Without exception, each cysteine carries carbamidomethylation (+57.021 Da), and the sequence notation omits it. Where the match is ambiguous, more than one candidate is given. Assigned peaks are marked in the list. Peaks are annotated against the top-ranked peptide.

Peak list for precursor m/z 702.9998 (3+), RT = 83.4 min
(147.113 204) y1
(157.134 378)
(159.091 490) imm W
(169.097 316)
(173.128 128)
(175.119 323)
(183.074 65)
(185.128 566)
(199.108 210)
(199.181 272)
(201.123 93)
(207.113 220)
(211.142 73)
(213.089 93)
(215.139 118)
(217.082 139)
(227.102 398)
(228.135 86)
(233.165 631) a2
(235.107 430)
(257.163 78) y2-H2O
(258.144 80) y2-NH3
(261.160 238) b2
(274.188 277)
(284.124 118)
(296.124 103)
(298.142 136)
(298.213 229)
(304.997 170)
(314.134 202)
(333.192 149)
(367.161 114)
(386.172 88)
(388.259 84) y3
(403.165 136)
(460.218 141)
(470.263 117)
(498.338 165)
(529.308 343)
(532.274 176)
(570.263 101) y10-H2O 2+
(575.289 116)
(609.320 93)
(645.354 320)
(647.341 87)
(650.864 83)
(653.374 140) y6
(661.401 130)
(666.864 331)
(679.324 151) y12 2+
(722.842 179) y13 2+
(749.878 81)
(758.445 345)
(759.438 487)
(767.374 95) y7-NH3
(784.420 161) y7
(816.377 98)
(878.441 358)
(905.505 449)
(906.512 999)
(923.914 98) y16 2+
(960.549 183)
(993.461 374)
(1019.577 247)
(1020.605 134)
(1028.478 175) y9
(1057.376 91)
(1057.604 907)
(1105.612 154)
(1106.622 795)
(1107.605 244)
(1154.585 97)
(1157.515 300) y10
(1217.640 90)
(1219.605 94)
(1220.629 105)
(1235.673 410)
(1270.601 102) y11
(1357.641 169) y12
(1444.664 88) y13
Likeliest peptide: IFSEWSSIEDEMGHALQK
Conf.: high, 99%
Competing matches: none found
Modified residues: none
Elemental formula: C93H139N23O31S
Calculated monoisotopic mass: 2105.9728 Da
Precursor mass error: +2.3 ppm
Cleavages seen: 10 of 17
Measured neutral mass: 2105.978 Da
Residues the ladder does not order: I1-F2, S3-W5, D10-E11, G13-A15, L16-Q17
Probable co-eluting peptide: APESLFLLEEVR, 2+, precursor 701.88. Ions: 169.097 = b2, 175.119 = y1, 274.188 = y2, 298.142 = b3, 532.274 = y4, 645.354 = y5, 758.445 = y6, 905.505 = y7

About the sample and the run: Digestion: trypsin. Mass spectrometer: Q Exactive HF-X. Fragmentation method: HCD.